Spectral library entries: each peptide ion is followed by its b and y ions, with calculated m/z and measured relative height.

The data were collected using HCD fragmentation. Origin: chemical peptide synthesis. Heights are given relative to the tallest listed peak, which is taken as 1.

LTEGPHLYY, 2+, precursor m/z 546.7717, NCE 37
635.31 / 1.000 b6
375.18 / 0.679 y6^2+
182.08 / 0.622 y1
215.14 / 0.564 b2
979.45 / 0.424 y8
749.36 / 0.350 y6
878.40 / 0.204 y7
692.34 / 0.202 y5
595.29 / 0.196 y4
345.14 / 0.188 y2
748.40 / 0.135 b7
318.16 / 0.057 b6^2+

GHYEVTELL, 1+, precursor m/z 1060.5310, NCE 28
487.19 / 1.000 b4
929.44 / 0.930 b8
586.26 / 0.927 b5
816.35 / 0.882 b7
358.15 / 0.452 b3
195.09 / 0.388 b2
687.31 / 0.364 b6

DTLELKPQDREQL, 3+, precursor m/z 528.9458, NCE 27
684.88 / 1.000 y11^2+
628.34 / 0.769 y10^2+
885.44 / 0.406 y7
563.81 / 0.390 y9^2+
217.08 / 0.252 b2
507.27 / 0.170 y8^2+
443.22 / 0.098 y7^2+
132.10 / 0.031 y1
459.21 / 0.030 b4
545.30 / 0.029 y4
330.17 / 0.026 b3
660.33 / 0.022 y5
1013.54 / 0.020 y8
727.37 / 0.017 b12^2+
788.39 / 0.014 y6
735.40 / 0.009 y12^2+
572.29 / 0.006 b5
260.16 / 0.005 y2

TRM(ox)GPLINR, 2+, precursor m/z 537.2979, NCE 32
175.12 / 1.000 y1
669.40 / 0.372 y6
258.16 / 0.165 b2
612.38 / 0.161 y5
672.35 / 0.146 b6
816.44 / 0.143 y7
899.48 / 0.097 b8
289.16 / 0.077 y2
785.43 / 0.064 b7
486.77 / 0.060 y8^2+

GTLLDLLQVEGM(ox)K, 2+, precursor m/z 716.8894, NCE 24
1048.53 / 1.000 y9
820.42 / 0.781 y7
707.34 / 0.676 y6
351.17 / 0.459 y3
272.16 / 0.391 b3
933.51 / 0.381 y8
579.28 / 0.361 y5
480.21 / 0.340 y4
613.36 / 0.335 b6
1161.62 / 0.326 y10
385.24 / 0.252 b4
726.44 / 0.245 b7
500.27 / 0.214 b5
147.11 / 0.168 y1
581.31 / 0.160 y10^2+
637.85 / 0.117 y11^2+
953.57 / 0.113 b9
854.50 / 0.089 b8

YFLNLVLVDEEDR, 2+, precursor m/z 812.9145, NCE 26
875.41 / 1.000 y7
974.48 / 0.828 y8
311.14 / 0.470 b2
762.33 / 0.458 y6
663.26 / 0.372 y5
1201.61 / 0.326 y10
651.35 / 0.233 b5
1314.69 / 0.232 y11
1087.56 / 0.221 y9
538.27 / 0.189 b4
750.42 / 0.176 b6
424.22 / 0.126 b3
548.23 / 0.092 y4
863.50 / 0.066 b7
657.85 / 0.051 y11^2+
175.12 / 0.042 y1
962.57 / 0.040 b8
290.15 / 0.035 y2
419.19 / 0.033 y3
1461.76 / 0.010 y12
731.38 / 0.010 y12^2+
544.29 / 0.007 y9^2+
1077.60 / 0.003 b9
601.31 / 0.003 y10^2+

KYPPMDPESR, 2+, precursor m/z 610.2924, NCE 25
464.71 / 1.000 y8^2+
928.42 / 0.296 y8
488.25 / 0.109 y4
546.24 / 0.108 y9^2+
1091.48 / 0.099 y9
292.17 / 0.090 b2
831.37 / 0.080 y7
175.12 / 0.057 y1
732.34 / 0.055 b6
262.15 / 0.042 y2
416.19 / 0.030 y7^2+
486.27 / 0.017 b4

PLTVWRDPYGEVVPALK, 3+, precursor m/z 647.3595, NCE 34
428.29 / 1.000 y4
865.47 / 0.414 y15^2+
211.14 / 0.345 b2
260.20 / 0.250 y2
147.11 / 0.205 y1
765.41 / 0.163 y13^2+
312.19 / 0.148 b3
922.01 / 0.143 y16^2+
657.83 / 0.115 b11^2+
814.94 / 0.110 y14^2+
527.36 / 0.102 y5
812.49 / 0.084 y8
707.36 / 0.069 b12^2+
1072.60 / 0.063 y10
331.23 / 0.053 y3
626.42 / 0.049 y6
434.74 / 0.048 b7^2+
1314.65 / 0.048 b11
868.47 / 0.047 b7
672.37 / 0.039 y12^2+
411.26 / 0.024 b4
756.90 / 0.020 b13^2+
1512.78 / 0.019 b13
753.44 / 0.018 b6
1413.72 / 0.017 b12
1185.61 / 0.016 b10
1128.58 / 0.014 b9
593.31 / 0.013 b10^2+
1187.63 / 0.012 y11
965.52 / 0.010 b8
483.26 / 0.009 b8^2+
377.22 / 0.007 b6^2+
536.81 / 0.007 y10^2+
564.80 / 0.007 b9^2+
597.34 / 0.005 b5
214.65 / 0.004 y4^2+
1529.81 / 0.004 y13
805.42 / 0.004 b14^2+

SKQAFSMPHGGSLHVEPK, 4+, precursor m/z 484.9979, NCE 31
244.17 / 1.000 y2
579.31 / 0.766 y11^2+
216.13 / 0.488 b2
530.78 / 0.414 y10^2+
688.34 / 0.367 y13^2+
147.11 / 0.245 y1
344.19 / 0.236 b3
923.49 / 0.207 y9
386.54 / 0.205 y11^3+
508.25 / 0.192 y14^3+
761.88 / 0.189 y14^2+
565.28 / 0.154 b16^3+
459.23 / 0.146 y13^3+
472.28 / 0.143 y4
462.25 / 0.143 y9^2+
649.33 / 0.120 b6
305.17 / 0.113 y5^2+
489.24 / 0.112 b14^3+
644.83 / 0.107 y12^2+
664.82 / 0.100 b13^2+
354.19 / 0.092 y10^3+
373.21 / 0.085 y3
574.62 / 0.071 y16^3+
531.93 / 0.070 y15^3+
733.35 / 0.066 b14^2+
1157.61 / 0.065 y11
866.47 / 0.064 y8
780.37 / 0.062 b7
564.77 / 0.059 b11^2+
797.40 / 0.056 y15^2+
415.23 / 0.046 b4

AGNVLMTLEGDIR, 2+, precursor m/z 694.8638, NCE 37
288.20 / 1.000 y2
934.47 / 0.694 y8
243.11 / 0.651 b3
1047.55 / 0.610 y9
803.43 / 0.414 y7
342.18 / 0.211 b4
175.12 / 0.178 y1
460.25 / 0.154 y4
702.38 / 0.147 y6
589.29 / 0.131 y5
129.07 / 0.092 b2
1146.62 / 0.073 y10
455.26 / 0.059 b5
403.23 / 0.017 y3
586.30 / 0.009 b6

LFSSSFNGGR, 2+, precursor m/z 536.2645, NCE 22
811.37 / 1.000 y8
261.16 / 0.395 b2
724.34 / 0.158 y7
637.31 / 0.116 y6
348.19 / 0.092 b3
550.27 / 0.076 y5
958.44 / 0.075 y9
479.72 / 0.054 y9^2+
406.19 / 0.044 y8^2+
289.16 / 0.036 y3
403.20 / 0.029 y4
175.12 / 0.008 y1

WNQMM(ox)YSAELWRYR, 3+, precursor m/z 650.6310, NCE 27
825.38 / 1.000 y12^2+
882.40 / 0.819 y13^2+
761.35 / 0.540 y11^2+
695.83 / 0.439 y10^2+
622.31 / 0.364 y9^2+
888.39 / 0.261 b13^2+
540.78 / 0.258 y8^2+
301.13 / 0.207 b2
429.19 / 0.072 b3
397.23 / 0.071 y5^2+
175.12 / 0.043 y1
461.75 / 0.023 y6^2+

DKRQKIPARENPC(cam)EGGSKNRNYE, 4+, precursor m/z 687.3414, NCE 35
385.24 / 1.000 b6^2+
668.88 / 0.915 b11^2+
695.31 / 0.708 y5
512.74 / 0.558 y9^2+
989.45 / 0.541 y17^2+
1024.48 / 0.504 y9
861.94 / 0.418 b14^2+
823.41 / 0.296 y6
656.38 / 0.295 b5
148.06 / 0.291 y1
967.46 / 0.249 y8
328.70 / 0.245 b5^2+
910.44 / 0.239 y7
918.96 / 0.224 b16^2+
1153.52 / 0.175 y10
611.85 / 0.157 b10^2+
812.75 / 0.150 b21^3+
890.45 / 0.144 b15^2+
455.72 / 0.137 y7^2+
412.21 / 0.134 y6^2+
774.73 / 0.131 b20^3+
659.97 / 0.125 y17^3+
446.25 / 0.122 b11^3+
311.12 / 0.114 y2
574.96 / 0.112 b14^3+
705.81 / 0.093 y12^2+
400.23 / 0.084 b3
717.40 / 0.084 b12^2+
577.27 / 0.071 y10^2+
593.97 / 0.067 b15^3+
962.48 / 0.058 b17^2+
835.08 / 0.057 y21^3+
478.60 / 0.055 b12^3+
531.95 / 0.055 b13^3+
547.33 / 0.053 b9^2+